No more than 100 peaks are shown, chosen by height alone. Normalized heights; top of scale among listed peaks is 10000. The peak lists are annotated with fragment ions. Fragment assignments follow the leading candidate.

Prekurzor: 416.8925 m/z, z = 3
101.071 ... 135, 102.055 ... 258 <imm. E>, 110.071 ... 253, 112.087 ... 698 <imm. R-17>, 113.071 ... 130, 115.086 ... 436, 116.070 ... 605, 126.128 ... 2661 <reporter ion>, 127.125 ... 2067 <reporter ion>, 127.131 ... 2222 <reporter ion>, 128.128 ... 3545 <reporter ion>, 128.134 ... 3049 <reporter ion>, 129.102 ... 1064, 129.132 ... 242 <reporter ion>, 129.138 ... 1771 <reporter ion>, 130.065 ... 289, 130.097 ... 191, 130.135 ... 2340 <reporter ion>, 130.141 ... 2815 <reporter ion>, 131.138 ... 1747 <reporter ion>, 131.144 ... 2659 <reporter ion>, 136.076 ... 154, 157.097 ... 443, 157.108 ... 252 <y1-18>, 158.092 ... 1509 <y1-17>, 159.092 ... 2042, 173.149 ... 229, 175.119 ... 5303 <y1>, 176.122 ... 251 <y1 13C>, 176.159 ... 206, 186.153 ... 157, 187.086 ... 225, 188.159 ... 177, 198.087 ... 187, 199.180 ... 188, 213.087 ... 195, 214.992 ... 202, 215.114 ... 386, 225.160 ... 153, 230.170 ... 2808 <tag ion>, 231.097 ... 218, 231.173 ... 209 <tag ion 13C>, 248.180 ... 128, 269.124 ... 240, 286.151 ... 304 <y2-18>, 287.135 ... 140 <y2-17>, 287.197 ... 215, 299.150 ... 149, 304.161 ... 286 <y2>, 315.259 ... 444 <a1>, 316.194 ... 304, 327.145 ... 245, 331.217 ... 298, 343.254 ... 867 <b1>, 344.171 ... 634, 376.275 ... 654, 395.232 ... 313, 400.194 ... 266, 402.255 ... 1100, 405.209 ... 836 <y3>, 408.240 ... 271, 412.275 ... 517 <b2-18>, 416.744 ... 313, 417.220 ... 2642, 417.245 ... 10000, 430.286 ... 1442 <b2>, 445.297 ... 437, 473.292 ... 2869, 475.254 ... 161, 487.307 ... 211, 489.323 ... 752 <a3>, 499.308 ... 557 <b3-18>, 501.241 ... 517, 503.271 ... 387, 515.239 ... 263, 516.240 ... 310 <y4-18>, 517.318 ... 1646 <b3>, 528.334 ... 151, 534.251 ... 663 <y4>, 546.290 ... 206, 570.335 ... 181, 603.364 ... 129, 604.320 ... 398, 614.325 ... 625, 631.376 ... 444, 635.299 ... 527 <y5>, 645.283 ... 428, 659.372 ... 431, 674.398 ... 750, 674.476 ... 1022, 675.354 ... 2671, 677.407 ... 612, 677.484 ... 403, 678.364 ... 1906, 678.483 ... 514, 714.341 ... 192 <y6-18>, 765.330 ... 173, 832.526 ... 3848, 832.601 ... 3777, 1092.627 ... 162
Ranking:
1. (tmt)-ISSPTETER, firm, 99%
Monoisotopic mass: 1247.6560 Da; Precursor mass error: -0.3 ppm; Bond coverage: 8 of 8; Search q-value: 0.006; Protein match: Protein S100-A11 (S100A11, P31949); Taxon: Homo sapiens; Precursor neutral mass: 1247.656 Da

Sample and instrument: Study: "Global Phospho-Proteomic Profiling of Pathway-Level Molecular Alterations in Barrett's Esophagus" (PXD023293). Sampled organism(s): Homo sapiens. Sample details: material: esophageal biopsy; multiplexed: Barrett's esophagus, paired adjacent normal and non-Barrett's control biopsies. Peptides were produced with trypsin as the protease. Mass spectrometer: Q Exactive HF-X. Note that fragments of known charge are reported as if singly charged.